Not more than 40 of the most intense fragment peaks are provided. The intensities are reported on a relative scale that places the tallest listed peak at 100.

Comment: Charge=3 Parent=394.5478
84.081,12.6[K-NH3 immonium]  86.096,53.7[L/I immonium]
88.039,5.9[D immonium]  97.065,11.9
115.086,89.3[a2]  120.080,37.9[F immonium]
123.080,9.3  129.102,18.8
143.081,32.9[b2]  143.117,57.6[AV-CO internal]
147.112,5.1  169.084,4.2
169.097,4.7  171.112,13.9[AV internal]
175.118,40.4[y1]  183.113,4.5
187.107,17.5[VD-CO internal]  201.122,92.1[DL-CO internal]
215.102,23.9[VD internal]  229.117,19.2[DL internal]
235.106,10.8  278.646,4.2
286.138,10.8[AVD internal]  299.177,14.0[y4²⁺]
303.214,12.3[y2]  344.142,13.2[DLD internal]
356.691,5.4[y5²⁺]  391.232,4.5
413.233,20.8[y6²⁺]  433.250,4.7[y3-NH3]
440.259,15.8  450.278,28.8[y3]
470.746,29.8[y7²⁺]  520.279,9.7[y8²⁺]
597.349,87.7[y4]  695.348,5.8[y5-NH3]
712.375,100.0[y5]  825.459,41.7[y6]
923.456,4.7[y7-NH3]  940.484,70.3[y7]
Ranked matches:
1. AAVDLDFFKR (confidence 99%)
Modified residues: none
Elemental formula: C55H84N14O15
Precursor mass error: -2.1 ppm
Bond coverage: 8 of 9
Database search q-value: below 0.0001
Source protein: ABCD3 (MEDL_44796, A0A8S3TNV2)
Protein positions: 56-65
Taxon: Mytilus edulis
Measured neutral mass: 1180.622 Da
Order not shown by the fragments: none

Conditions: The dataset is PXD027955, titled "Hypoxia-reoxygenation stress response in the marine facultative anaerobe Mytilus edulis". Organism: Mytilus edulis. Recorded for this sample: material: digestive gland mitochondria; extract: phosphoprotein enrichment; treatment: normoxic control. The sample was digested using trypsin. Acquisition instrument: Q Exactive.